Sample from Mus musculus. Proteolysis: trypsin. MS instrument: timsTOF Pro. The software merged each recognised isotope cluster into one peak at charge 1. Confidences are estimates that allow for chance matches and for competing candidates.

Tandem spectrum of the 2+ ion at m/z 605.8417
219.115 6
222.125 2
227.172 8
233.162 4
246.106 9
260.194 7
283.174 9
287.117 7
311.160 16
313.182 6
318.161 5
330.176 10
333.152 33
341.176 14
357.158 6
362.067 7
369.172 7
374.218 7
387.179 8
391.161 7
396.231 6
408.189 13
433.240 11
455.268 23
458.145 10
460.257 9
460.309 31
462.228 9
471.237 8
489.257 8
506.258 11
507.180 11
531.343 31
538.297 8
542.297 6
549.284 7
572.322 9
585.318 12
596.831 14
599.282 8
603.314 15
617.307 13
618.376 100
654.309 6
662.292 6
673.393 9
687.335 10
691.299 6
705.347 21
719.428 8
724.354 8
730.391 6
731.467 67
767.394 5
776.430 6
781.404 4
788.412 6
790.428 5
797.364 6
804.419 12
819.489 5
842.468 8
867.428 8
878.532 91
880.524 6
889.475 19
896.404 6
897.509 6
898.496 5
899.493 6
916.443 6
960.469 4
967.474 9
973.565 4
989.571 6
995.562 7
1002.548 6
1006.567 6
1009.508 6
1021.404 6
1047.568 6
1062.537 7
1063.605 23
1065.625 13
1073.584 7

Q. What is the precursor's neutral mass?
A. Applying (m/z − 1.00728) × 2 yields 1209.669 Da.

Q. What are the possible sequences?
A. FGQFLSASLLK
Chance of being right: 99%

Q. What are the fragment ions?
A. {"internal-LL": 227.172, "internal-SAS": 246.106, "y2": 260.194, "b3": 333.152, "y4": 460.309, "y5": 531.343, "precursor-H2O(2+)": 596.831, "y6": 618.376, "y7": 731.467, "y8": 878.532, "y9-NH3": 989.571, "y9": 1006.567, "y10": 1063.605}